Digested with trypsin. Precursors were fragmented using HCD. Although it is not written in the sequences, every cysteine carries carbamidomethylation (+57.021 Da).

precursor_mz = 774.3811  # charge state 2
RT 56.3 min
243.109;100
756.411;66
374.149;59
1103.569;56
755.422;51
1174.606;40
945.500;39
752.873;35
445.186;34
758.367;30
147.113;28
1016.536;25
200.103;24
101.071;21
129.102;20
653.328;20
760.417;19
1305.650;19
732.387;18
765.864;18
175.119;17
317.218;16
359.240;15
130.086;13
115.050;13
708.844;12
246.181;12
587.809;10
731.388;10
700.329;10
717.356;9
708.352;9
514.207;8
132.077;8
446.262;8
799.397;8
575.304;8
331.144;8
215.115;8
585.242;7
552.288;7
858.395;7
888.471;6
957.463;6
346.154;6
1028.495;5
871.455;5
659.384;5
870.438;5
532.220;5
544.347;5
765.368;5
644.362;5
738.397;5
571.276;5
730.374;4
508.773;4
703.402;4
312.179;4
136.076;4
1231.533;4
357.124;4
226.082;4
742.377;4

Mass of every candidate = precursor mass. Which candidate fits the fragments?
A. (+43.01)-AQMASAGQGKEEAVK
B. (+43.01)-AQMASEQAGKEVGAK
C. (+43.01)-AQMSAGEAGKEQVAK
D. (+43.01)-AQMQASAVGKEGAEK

(+43.01)-AQMASAGQGKEEAVK (A).

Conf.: secure
Ion assignments:
147.113,y1
246.181,y2
317.218,y3
446.262,y4
575.304,y5
703.402,y6
760.417,y7
888.471,y8
945.500,y9
1016.536,y10
508.773,y10(2+)
1103.569,y11
552.288,y11(2+)
1174.606,y12
587.809,y12(2+)
1305.650,y13
653.328,y13(2+)
717.356,y14(2+)
115.050,b1
243.109,b2
374.149,b3
445.186,b4
532.220,b5
1231.533,b12
129.102,y1-H2O
130.086,y1-NH3
871.455,y8-NH3
708.352,y14-H2O(2+)
708.844,y14-NH3(2+)
226.082,b2-NH3
357.124,b3-NH3
514.207,b5-H2O
585.242,b6-H2O
215.115,a2
346.154,a3
765.368,precursor-H2O(2+)
765.864,precursor-NH3(2+)
331.144,internal-QMA
101.071,imm(Q)